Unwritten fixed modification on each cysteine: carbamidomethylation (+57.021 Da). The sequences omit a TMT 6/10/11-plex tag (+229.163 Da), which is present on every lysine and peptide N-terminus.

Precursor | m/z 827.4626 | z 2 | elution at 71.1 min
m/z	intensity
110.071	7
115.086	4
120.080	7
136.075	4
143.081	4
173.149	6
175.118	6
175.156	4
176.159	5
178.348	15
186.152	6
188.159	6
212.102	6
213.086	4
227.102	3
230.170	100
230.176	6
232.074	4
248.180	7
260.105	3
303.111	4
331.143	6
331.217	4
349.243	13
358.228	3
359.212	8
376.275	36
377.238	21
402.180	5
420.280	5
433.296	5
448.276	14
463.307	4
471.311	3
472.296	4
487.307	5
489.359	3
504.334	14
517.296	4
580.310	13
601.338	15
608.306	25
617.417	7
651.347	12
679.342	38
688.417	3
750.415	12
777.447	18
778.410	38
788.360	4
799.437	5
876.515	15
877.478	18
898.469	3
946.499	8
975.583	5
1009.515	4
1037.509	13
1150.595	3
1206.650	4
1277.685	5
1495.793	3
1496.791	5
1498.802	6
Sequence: FACAVVCIQK
Confidence: high, 99%
Not ruled out: n/a
Modified residues: only the fixed ones | Chemical formula: C68[13C]8H126N16[15N]2O18S2 | Matched intensity: 72% | Neutral mass: 1652.911 Da | Order taken from the database: none
Assignments:
110.071	7	?
115.086	4	?
120.080	7	Imm-F
136.075	4	?
143.081	4	?
173.149	6	?
175.118	6	?
175.156	4	?
176.159	5	?
178.348	15	?
186.152	6	?
188.159	6	?
212.102	6	?
213.086	4	?
227.102	3	?
230.170	100	cleaved tag
230.176	6	?
232.074	4	internal-AC
248.180	7	?
260.105	3	internal-VC
303.111	4	internal-ACA
331.143	6	internal-CAV
331.217	4	?
349.243	13	a1
358.228	3	?
359.212	8	?
376.275	36	y1
377.238	21	b1
402.180	5	internal-CIQ
420.280	5	a2
433.296	5	?
448.276	14	b2
463.307	4	?
471.311	3	?
472.296	4	?
487.307	5	y2-NH3
489.359	3	?
504.334	14	y2
517.296	4	?
580.310	13	a3
601.338	15	?
608.306	25	b3
617.417	7	y3
651.347	12	a4
679.342	38	b4
688.417	3	?
750.415	12	a5
777.447	18	y4
778.410	38	b5
788.360	4	?
799.437	5	?
876.515	15	y5
877.478	18	b6
898.469	3	?
946.499	8	?
975.583	5	y6
1009.515	4	a7
1037.509	13	b7
1150.595	3	b8
1206.650	4	y8
1277.685	5	y9
1495.793	3	?
1496.791	5	?
1498.802	6	?

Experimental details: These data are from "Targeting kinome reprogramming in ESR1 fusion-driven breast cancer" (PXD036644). Species in the dataset: Homo sapiens and Mus musculus. The peptides come from proteins digested with trypsin. How were the spectra acquired? On LTQ Orbitrap, using HCD.